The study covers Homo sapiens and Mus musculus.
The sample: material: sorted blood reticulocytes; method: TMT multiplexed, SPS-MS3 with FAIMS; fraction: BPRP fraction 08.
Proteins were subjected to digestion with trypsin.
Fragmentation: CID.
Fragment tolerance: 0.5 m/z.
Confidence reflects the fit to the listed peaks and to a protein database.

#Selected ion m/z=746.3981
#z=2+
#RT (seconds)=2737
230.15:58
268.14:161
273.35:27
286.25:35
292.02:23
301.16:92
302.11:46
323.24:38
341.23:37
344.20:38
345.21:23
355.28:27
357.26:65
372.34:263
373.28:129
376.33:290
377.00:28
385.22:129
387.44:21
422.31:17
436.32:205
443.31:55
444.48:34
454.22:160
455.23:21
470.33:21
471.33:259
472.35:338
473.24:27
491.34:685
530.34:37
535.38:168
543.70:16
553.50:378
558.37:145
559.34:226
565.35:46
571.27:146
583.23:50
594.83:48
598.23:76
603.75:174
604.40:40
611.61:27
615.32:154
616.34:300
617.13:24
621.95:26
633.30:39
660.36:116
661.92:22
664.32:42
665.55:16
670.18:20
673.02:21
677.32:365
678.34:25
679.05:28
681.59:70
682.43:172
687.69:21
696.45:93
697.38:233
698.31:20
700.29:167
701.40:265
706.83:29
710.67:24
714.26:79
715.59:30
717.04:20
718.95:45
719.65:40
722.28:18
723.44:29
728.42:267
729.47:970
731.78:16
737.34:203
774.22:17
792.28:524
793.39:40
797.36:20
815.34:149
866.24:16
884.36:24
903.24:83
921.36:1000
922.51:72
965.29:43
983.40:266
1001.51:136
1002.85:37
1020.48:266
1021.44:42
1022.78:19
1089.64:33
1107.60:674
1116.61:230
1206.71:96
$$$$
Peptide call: ATIVSVEDWDK(+229.16)
Match probability: 0.99
PTMs: a TMT 6/10/11-plex tag on K11; Calculated mass: 1490.7820 Da; Mass error: -0.2 ppm; Cleavages seen: 8 of 10; Protein: E3 ubiquitin-protein ligase RNF123 (Rnf123, Q5XPI3); Precursor neutral mass: 1490.782 Da
What each peak is: 268.14: b3-H2O, 286.25: b3, 357.26: a4, 376.33: y1, 385.22: b4, 454.22: b5-H2O, 455.23: b5-H2O isotope, 472.35: b5, 491.34: y2, 571.27: b6, 603.75: y8²⁺, 660.36: y3-NH3 or y9²⁺, 677.32: y3, 678.34: y3 isotope, 682.43: b7-H2O, 700.29: b7, 737.34: precursor-H2O²⁺, 792.28: y4, 793.39: y4 isotope, 797.36: b8-H2O, 815.34: b8, 921.36: y5, 922.51: y5 isotope, 983.40: b9-H2O, 1001.51: b9, 1020.48: y6, 1021.44: y6 isotope, 1089.64: y7-H2O, 1107.60: y7, 1116.61: b10, 1206.71: y8